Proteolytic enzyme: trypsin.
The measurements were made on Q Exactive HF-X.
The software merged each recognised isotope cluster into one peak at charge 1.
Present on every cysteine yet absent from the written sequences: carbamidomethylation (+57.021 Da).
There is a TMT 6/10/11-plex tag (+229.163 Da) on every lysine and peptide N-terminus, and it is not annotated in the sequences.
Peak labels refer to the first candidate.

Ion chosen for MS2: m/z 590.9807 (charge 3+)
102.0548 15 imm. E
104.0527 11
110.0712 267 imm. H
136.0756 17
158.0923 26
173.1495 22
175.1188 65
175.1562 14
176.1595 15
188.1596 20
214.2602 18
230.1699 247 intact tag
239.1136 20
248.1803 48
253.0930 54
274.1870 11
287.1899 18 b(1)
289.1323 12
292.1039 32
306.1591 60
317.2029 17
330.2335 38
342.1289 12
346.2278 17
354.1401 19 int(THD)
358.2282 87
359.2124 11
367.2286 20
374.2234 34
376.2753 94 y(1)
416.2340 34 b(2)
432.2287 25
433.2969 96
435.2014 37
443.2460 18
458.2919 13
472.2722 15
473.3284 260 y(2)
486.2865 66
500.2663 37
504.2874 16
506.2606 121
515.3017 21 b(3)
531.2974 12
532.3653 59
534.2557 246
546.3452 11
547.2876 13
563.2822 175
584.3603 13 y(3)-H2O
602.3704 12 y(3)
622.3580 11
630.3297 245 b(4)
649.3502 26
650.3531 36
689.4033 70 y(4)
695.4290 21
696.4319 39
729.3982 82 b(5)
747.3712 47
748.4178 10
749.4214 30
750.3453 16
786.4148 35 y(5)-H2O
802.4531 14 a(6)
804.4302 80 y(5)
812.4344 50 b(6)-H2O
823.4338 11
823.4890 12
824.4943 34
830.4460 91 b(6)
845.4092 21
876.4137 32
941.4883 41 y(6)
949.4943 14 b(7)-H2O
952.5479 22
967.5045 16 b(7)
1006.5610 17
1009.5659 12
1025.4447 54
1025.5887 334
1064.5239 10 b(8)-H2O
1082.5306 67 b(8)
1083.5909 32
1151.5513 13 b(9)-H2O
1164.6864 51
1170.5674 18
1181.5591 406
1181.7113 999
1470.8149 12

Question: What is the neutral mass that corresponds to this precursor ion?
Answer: 1769.920 Da, where the mass equals 3 times (m/z − 1.00728).

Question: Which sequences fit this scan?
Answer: GEVDVTHDSEPK - 0.99

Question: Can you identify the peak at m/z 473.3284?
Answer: The peak at m/z 473.3284 is assigned to y(2), which represents the last 2 residues (PK), charge 1+.